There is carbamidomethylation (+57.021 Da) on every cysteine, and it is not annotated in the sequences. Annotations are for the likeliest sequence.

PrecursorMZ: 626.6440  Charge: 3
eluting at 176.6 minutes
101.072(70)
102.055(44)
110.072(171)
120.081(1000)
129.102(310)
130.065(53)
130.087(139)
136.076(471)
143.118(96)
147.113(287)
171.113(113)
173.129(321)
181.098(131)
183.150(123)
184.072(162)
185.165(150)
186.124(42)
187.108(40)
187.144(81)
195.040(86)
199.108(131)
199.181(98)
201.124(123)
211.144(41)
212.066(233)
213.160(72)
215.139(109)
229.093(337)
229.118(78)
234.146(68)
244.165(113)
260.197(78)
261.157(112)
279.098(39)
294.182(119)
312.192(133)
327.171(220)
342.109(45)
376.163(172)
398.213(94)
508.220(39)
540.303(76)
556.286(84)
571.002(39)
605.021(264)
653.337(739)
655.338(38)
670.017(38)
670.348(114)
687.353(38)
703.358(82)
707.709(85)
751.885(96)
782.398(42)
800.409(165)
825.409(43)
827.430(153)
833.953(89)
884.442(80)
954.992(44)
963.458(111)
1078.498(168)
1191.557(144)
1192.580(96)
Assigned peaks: H immonium = 110.072 | F immonium = 120.081 | y1-H2O = 129.102 | y1-NH3 = 130.087 | Y immonium = 136.076 | y1 = 147.113 | PT-CO internal = 171.113 | PT-H2O internal = 181.098 | TI-CO internal = 187.144 | PT internal = 199.108 | ID-CO internal = 201.124 | b2-NH3 = 212.066 | TI internal = 215.139 | b2 = 229.093 | ID internal = 229.118 | y2 = 261.157 | DY internal = 279.098 | PTI-H2O internal = 294.182 | PTI internal = 312.192 | y6^2+ = 327.171 | b3 = 376.163 | y3 = 398.213 | PTIID internal = 540.303 | y5 = 556.286 | y6 = 653.337 | b6 = 687.353 | y12^2+ = 703.358 | y13^2+ = 751.885 | y7-H2O = 782.398 | y7 = 800.409 | y14^2+ = 825.409 | y8 = 963.458 | y9 = 1078.498 | y10 = 1191.557
Proposed peptide: NNFPTIIDYFPGTHNK (near certain)
Error: -0.3 ppm; Precursor neutral mass: 1876.910 Da

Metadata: The sample is from Homo sapiens. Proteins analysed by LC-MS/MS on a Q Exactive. Sample details: method: Q Exactive, LC-MS/MS. Fragmentation was done with HCD.